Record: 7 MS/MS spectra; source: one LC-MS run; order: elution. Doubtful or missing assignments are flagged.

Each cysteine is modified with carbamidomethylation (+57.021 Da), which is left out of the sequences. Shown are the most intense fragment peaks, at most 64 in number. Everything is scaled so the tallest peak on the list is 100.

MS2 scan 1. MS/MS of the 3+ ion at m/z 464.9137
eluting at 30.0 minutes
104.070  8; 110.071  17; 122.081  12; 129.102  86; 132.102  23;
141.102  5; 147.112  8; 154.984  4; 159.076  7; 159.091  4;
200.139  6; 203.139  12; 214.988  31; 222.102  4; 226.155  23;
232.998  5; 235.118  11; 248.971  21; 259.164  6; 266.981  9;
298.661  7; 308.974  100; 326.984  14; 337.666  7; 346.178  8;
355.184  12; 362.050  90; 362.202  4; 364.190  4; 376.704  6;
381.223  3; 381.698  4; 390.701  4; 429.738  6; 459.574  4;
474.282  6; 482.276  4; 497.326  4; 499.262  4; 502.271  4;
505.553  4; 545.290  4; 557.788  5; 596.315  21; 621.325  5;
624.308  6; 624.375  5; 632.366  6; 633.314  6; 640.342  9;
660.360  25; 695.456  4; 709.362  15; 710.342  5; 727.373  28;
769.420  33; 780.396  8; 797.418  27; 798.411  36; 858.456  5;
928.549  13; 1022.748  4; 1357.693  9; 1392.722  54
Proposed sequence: RVFAWHPHTNK 0.90
Peak annotations: {"129.10": "y1-H2O", "1392.72": "precursor", "769.42": "a6", "797.42": "b6", "660.36": "b5", "596.32": "y5", "110.07": "H immonium", "780.40": "b6-NH3", "147.11": "y1", "298.66": "y5++", "632.37": "a5", "474.28": "b4", "557.79": "b9-H2O++", "159.09": "W immonium", "362.20": "y3", "390.70": "b6-NH3++", "499.26": "y4"}

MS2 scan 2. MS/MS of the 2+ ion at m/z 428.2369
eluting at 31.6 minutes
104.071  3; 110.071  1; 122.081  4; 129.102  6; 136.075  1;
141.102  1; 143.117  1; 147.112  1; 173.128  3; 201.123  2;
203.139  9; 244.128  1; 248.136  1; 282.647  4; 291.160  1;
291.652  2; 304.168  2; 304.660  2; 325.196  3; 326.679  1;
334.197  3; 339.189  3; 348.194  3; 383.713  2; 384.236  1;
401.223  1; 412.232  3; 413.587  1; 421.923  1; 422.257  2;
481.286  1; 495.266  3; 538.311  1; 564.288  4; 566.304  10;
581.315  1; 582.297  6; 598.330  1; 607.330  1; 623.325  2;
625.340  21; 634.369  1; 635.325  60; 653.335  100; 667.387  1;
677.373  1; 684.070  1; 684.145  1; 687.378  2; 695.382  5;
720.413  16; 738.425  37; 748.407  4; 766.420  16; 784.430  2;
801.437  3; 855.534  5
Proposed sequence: unassigned

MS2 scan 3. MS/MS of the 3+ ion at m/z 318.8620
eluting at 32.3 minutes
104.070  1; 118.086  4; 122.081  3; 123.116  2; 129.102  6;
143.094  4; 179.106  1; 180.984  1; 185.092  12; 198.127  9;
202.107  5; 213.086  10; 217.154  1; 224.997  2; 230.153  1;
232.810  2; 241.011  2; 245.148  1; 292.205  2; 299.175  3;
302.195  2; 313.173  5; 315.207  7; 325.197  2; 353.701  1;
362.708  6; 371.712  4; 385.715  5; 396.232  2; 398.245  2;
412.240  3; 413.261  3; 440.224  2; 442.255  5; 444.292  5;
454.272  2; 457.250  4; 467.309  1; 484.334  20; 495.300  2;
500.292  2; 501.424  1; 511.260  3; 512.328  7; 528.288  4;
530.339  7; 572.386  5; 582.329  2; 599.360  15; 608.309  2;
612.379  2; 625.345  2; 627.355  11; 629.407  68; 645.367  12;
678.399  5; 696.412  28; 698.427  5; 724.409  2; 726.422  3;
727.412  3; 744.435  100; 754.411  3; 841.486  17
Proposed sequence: LPDGKRAVV 0.99
Peak annotations: {"744.44": "y7", "629.41": "y6", "841.49": "y8", "185.09": "int(PD-CO)", "213.09": "int(PD)", "315.21": "y6++", "444.29": "y4", "572.39": "y5", "457.25": "int(DGKR)", "118.09": "y1", "412.24": "y8-H2O++", "727.41": "y7-NH3", "726.42": "y7-H2O", "413.26": "int(GKRA)", "612.38": "y6-NH3", "217.15": "y2"}

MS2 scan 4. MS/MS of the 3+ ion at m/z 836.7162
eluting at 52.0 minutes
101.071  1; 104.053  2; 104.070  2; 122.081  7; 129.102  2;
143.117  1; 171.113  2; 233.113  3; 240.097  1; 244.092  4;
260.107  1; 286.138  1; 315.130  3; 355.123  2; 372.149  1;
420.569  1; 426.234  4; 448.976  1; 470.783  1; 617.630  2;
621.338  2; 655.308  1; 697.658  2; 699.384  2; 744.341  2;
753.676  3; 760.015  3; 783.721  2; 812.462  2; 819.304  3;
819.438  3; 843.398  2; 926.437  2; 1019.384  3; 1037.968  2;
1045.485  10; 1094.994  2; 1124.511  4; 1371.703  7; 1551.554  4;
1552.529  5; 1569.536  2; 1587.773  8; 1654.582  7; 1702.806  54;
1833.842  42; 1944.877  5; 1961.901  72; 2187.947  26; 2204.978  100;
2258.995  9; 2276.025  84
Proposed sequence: (ac)-SDRKAVIKNADMSEDMQQDAVD 0.98
Peak annotations: {"2204.98": "b19", "2276.03": "b20", "1961.90": "b17", "1702.81": "b15", "1833.84": "b16", "2187.95": "b19-NH3", "1045.49": "b18++", "2259.00": "b20-NH3", "1587.77": "b14", "1371.70": "b12", "1944.88": "b17-NH3", "1551.55": "y14-NH3", "244.09": "int(QD)", "233.11": "y2", "315.13": "int(QDA)", "699.38": "b6", "812.46": "b7", "843.40": "b15-NH3++", "104.05": "M immonium", "171.11": "int(AV)", "101.07": "Q immonium", "470.78": "b8++", "286.14": "y3-H2O", "372.15": "int(QQD)", "143.12": "int(AV-CO)", "260.11": "int(MQ)"}

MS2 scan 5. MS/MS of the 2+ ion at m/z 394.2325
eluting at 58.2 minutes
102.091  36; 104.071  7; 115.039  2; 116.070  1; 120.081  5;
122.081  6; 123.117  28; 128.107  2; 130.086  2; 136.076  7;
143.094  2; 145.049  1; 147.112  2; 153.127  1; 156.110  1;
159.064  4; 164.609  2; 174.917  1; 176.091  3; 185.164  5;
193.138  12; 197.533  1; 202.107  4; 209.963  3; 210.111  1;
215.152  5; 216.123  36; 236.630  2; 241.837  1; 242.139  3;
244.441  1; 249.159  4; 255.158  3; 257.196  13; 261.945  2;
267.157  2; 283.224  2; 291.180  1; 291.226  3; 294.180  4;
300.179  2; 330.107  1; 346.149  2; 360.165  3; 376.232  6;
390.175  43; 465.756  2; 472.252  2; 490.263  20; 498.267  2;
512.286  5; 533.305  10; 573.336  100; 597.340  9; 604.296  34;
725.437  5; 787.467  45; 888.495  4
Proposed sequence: not identified

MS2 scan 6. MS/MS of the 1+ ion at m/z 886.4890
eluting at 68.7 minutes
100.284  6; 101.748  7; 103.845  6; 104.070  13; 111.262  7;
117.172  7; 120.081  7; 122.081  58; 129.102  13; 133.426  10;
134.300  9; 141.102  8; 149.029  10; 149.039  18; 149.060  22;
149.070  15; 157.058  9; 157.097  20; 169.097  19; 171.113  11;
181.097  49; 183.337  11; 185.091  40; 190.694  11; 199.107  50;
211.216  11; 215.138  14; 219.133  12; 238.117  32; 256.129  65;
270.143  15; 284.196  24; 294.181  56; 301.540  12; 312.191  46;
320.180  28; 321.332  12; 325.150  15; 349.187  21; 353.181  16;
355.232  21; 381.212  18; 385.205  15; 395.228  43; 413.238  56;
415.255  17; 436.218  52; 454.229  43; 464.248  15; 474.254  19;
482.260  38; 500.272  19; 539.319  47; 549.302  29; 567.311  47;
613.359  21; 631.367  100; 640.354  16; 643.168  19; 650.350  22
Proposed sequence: SPAPTITSL 0.98
Peak annotations: {"631.37": "y6", "256.13": "b3", "294.18": "int(PTI-H2O)", "413.24": "int(PTIT)", "436.22": "b5-H2O", "567.31": "b6", "539.32": "a6", "312.19": "int(PTI)", "454.23": "b5", "185.09": "b2", "549.30": "b6-H2O", "320.18": "y3", "650.35": "b7-H2O", "613.36": "y6-H2O", "157.10": "a2", "500.27": "int(PTITS)", "415.26": "y4-H2O", "353.18": "b4", "270.14": "int(APT)", "219.13": "y2"}

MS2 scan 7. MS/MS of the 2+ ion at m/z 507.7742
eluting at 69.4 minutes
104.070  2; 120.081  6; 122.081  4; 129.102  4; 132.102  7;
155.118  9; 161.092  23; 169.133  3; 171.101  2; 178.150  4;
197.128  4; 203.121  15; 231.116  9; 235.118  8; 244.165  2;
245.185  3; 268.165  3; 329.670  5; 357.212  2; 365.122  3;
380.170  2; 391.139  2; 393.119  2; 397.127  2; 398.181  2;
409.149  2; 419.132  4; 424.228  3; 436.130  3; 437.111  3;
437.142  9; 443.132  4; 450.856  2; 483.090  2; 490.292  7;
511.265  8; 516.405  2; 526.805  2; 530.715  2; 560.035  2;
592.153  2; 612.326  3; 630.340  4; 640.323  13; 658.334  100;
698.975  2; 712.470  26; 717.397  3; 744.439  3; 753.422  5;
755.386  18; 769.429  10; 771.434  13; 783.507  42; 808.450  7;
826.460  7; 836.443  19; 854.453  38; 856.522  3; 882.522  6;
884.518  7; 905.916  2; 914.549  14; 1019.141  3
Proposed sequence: HPYLFPVAA 0.90
Peak annotations: {"658.33": "b5", "854.45": "b7", "161.09": "y2", "836.44": "b7-H2O", "755.39": "b6", "640.32": "b5-H2O", "511.27": "b4", "235.12": "b2", "826.46": "a7", "120.08": "F immonium", "329.67": "b5++", "630.34": "a5", "197.13": "int(PV)", "717.40": "int(PYLFPV)", "169.13": "int(PV-CO)", "268.17": "int(PVA)", "398.18": "b3", "380.17": "b3-H2O", "357.21": "y4"}

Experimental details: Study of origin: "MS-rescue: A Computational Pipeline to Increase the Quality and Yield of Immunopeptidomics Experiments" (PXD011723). The sample is from Homo sapiens. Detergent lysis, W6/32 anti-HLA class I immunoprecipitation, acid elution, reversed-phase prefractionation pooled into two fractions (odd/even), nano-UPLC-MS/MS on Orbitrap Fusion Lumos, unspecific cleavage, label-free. No protease was added before measurement. Instrument used: Orbitrap Fusion Lumos.